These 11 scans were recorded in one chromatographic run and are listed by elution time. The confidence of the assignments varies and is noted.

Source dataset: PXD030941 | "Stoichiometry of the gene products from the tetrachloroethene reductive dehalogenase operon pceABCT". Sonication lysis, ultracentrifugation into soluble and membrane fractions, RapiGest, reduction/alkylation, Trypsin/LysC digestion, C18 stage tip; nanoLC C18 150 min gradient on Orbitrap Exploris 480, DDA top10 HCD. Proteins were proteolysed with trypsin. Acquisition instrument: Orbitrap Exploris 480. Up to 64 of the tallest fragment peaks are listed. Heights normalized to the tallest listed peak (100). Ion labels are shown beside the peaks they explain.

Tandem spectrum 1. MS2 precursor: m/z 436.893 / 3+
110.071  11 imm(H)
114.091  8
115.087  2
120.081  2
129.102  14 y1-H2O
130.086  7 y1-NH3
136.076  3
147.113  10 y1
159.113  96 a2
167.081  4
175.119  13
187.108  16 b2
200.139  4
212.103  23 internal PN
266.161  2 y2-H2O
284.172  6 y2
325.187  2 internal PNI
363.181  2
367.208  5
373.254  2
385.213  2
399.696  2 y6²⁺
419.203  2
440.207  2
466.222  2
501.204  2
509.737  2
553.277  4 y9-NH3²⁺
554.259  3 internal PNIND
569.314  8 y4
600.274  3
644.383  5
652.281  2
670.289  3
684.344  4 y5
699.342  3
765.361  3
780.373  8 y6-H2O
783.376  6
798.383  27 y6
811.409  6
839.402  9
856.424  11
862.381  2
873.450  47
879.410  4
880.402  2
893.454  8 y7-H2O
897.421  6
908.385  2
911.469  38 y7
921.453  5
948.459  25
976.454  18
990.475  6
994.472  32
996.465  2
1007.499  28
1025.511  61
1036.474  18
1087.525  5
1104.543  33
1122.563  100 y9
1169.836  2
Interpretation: SVPNINDREHK
Match probability: 0.99
Mods: none
Calculated monoisotopic mass: 1307.6582 Da

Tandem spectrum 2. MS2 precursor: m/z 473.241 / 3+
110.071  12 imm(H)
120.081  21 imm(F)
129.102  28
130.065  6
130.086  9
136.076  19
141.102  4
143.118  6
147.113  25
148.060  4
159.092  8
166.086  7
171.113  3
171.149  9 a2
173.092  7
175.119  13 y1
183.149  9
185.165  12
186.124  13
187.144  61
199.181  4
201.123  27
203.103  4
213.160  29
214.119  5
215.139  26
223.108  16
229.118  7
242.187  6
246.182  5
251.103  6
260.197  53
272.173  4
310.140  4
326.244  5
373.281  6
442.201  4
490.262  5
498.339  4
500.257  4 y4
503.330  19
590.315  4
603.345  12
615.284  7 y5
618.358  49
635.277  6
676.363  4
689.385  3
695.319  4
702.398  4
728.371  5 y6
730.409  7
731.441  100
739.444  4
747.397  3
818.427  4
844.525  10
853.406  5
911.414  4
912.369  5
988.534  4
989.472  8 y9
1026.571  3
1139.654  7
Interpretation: VVTEGGFIDTHSR
Match probability: 0.70

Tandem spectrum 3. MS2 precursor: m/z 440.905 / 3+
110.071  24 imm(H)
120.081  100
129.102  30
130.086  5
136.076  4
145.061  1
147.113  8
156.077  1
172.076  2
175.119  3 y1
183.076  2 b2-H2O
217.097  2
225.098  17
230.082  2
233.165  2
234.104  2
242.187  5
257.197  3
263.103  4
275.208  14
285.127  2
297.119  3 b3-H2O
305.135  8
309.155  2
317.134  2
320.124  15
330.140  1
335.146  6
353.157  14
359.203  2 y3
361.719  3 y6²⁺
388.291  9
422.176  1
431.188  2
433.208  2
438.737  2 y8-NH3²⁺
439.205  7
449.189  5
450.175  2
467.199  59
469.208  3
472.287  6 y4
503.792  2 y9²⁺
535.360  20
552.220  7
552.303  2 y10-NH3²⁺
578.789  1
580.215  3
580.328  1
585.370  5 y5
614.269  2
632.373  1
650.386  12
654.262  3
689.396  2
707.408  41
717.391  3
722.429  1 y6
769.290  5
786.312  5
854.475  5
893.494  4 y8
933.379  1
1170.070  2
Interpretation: EANLGNHLLSPR
Match probability: 0.90
Mods: none
Calculated monoisotopic mass: 1319.6946 Da

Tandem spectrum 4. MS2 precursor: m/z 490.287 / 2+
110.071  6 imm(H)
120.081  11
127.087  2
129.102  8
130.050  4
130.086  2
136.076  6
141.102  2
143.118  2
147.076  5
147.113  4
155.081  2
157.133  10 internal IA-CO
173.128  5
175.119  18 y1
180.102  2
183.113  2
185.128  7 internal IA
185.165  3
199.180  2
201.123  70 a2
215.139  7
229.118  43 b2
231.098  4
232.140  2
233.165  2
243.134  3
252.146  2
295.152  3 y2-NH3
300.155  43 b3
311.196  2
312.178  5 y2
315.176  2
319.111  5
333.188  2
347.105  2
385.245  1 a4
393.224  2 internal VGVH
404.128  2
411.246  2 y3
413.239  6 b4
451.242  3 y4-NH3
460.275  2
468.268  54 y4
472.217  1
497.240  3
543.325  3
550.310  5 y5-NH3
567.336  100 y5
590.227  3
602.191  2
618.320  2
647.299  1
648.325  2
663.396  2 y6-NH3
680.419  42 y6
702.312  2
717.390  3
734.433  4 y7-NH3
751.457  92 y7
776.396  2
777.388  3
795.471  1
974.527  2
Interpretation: DIAIVGVHR
Match probability: 0.99
Mods: none
Calculated monoisotopic mass: 978.5611 Da

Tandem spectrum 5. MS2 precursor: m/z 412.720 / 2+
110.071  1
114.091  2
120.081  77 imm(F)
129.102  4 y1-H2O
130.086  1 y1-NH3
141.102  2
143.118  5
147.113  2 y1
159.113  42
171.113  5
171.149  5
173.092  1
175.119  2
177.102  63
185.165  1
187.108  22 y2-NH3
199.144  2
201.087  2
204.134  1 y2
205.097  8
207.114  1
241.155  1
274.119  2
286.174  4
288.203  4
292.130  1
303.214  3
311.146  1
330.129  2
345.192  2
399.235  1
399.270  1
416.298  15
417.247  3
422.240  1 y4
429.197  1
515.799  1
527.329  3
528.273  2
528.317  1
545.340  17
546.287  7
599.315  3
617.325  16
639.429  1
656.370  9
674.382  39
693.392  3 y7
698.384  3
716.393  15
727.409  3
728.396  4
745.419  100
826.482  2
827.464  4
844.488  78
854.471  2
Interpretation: MSALFAGK
Match probability: 0.50

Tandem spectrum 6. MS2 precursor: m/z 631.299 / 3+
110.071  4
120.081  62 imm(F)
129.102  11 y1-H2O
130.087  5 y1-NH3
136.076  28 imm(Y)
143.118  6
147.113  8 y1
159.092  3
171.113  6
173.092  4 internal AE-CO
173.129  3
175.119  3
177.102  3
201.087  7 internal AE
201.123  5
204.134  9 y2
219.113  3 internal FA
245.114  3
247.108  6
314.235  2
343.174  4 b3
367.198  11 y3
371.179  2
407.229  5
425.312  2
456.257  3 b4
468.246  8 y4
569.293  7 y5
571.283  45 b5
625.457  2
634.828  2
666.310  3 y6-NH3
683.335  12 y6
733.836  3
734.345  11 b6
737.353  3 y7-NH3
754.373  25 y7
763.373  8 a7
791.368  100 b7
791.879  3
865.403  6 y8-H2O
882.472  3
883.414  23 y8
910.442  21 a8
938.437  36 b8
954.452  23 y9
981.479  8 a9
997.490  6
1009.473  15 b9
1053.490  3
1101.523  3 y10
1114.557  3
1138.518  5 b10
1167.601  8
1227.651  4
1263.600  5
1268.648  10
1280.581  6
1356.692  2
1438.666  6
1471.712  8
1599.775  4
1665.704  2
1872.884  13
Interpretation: RADIDYGFAEANTTYGK
Match probability: 0.99
Mods: none
Calculated monoisotopic mass: 1890.8748 Da

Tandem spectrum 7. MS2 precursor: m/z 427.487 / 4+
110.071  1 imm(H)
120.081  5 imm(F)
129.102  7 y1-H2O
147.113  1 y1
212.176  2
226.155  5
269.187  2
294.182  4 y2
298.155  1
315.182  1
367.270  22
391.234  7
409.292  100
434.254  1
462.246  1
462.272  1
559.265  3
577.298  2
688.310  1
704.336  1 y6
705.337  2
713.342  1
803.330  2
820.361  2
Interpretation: AIHTPLGTIVHTGDFK
Match probability: 0.60

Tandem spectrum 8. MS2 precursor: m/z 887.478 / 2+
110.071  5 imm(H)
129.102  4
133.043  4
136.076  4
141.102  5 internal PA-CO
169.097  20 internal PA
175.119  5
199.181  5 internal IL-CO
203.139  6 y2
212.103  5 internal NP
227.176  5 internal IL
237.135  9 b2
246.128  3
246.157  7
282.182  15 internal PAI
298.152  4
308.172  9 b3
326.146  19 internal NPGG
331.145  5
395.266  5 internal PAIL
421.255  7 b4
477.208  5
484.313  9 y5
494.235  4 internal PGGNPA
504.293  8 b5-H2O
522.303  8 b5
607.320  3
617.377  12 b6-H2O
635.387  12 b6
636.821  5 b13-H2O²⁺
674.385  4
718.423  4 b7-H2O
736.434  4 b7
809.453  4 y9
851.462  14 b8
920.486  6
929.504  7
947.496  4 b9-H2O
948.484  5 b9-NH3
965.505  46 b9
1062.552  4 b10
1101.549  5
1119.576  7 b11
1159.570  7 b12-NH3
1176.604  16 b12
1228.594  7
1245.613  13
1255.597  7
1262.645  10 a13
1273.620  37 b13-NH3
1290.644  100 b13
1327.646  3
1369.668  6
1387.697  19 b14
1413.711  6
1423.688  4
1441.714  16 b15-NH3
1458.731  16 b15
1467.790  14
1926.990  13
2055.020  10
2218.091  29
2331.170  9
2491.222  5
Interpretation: VHALTITDNPGGNPAILA
Match probability: 0.99
Mods: none
Calculated monoisotopic mass: 1772.9421 Da

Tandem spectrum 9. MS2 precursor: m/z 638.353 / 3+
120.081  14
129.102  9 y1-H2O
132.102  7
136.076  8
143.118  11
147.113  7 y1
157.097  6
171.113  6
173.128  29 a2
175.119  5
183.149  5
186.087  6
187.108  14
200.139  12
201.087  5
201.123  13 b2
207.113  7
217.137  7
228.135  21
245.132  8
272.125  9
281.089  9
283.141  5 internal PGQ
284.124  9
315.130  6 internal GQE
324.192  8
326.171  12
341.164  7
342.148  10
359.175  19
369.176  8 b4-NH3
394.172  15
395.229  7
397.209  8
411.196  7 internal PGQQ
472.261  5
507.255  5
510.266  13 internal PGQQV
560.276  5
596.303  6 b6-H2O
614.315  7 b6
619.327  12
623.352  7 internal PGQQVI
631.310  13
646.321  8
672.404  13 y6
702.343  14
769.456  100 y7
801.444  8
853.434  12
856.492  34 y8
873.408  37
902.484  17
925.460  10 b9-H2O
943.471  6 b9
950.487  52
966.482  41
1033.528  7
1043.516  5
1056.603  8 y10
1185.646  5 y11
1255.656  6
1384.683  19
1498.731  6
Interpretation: SIGQEVLESLSPGQQVIK with an M+1 precursor
Match probability: 0.99
Mods: none
Calculated monoisotopic mass: 1911.0313 Da

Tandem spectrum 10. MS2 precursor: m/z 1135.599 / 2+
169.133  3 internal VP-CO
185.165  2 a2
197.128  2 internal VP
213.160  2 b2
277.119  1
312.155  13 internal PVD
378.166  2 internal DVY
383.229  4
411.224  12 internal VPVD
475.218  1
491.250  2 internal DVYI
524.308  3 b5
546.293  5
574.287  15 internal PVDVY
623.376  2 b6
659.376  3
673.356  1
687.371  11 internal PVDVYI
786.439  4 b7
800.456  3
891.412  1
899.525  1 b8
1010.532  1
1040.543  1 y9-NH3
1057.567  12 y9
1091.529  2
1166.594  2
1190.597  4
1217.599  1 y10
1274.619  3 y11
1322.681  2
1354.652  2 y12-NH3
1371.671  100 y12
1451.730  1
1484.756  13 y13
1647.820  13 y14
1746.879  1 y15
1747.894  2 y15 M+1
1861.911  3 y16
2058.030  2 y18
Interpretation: IVPVDVYIPGC[Carbamidomethyl]PPRPESLVY
Match probability: 0.90
Mods: carbamidomethylation on C11
Calculated monoisotopic mass: 2269.1817 Da

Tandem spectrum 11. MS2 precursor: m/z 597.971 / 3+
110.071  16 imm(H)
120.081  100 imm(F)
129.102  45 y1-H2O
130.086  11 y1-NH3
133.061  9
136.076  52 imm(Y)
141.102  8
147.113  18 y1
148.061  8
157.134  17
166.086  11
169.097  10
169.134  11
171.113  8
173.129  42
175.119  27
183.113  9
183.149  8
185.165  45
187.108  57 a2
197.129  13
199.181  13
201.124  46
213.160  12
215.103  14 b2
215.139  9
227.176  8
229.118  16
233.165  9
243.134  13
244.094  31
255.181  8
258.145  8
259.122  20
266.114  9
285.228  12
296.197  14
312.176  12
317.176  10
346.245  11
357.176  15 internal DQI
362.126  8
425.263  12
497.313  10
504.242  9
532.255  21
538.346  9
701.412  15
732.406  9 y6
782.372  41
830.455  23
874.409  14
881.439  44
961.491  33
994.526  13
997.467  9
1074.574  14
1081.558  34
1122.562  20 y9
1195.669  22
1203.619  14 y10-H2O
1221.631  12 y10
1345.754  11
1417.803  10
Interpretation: DVDQIVDQFYAHITK
Match probability: 0.75